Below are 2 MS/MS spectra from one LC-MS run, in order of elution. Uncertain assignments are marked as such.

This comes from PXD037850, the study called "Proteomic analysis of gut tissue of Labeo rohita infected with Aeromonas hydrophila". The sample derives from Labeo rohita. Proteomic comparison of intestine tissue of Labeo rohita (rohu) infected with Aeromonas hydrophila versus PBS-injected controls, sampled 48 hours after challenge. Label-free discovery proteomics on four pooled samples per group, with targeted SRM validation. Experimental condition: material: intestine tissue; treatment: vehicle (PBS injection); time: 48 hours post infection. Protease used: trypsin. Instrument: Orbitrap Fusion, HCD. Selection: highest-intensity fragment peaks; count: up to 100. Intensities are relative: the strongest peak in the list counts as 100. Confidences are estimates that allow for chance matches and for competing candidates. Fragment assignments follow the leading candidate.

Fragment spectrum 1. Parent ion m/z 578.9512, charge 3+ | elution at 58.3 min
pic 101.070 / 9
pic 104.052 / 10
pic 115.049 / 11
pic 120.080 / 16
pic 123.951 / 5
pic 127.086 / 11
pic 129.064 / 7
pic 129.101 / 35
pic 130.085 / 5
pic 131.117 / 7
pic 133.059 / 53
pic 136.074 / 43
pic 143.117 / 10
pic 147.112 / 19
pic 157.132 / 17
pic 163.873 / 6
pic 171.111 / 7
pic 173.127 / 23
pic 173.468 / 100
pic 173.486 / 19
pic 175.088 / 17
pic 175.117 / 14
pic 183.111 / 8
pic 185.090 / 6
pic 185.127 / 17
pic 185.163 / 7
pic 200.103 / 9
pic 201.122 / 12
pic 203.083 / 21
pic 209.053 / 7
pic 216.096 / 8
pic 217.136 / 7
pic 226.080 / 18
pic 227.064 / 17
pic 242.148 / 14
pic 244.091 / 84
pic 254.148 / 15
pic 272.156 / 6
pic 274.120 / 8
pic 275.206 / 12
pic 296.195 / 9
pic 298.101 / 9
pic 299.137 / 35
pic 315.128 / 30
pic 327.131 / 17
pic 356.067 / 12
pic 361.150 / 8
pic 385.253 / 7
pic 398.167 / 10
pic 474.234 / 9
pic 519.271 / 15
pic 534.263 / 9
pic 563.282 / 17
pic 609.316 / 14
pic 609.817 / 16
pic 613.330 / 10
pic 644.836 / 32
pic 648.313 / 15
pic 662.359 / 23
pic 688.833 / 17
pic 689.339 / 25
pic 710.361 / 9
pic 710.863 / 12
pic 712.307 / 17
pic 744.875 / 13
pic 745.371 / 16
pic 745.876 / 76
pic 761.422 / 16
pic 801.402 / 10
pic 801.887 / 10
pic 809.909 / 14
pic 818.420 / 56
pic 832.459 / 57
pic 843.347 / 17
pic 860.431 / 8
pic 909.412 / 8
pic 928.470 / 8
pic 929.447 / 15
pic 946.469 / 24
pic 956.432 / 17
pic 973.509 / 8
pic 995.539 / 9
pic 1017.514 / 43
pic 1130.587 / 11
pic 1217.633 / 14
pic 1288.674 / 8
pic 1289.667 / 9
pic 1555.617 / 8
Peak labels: nothing assigned
Putative IDs: none found

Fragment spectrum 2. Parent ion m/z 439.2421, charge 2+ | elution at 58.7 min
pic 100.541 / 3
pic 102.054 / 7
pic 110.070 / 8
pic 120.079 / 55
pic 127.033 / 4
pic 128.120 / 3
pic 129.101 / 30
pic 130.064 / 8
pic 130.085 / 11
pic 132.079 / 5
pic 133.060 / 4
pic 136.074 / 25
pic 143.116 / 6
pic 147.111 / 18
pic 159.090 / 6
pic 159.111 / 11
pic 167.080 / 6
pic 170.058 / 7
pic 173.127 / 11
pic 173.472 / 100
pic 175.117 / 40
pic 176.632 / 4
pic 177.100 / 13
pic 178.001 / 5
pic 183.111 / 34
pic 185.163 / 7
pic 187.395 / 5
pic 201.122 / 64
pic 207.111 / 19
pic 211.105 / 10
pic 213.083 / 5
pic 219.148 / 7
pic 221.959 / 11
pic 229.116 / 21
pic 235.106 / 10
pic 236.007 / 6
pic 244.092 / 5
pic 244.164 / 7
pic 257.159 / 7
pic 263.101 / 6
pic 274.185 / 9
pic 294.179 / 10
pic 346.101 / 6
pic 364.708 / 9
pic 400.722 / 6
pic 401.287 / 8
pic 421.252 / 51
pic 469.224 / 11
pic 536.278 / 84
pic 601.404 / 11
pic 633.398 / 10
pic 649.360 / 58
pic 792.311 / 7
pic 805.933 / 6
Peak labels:
102.05 → a1
120.08 → Imm-F
175.12 → y1
201.12 → a2
211.11 → b2-H2O
229.12 → b2
235.11 → internal-DF-CO
257.16 → y2-NH3
263.10 → internal-DF
274.19 → y2
421.25 → y3
536.28 → y4
649.36 → y5
Putative IDs:
1. EVIDFVR [fairly confident]
Chemical formula: C40H64N10O12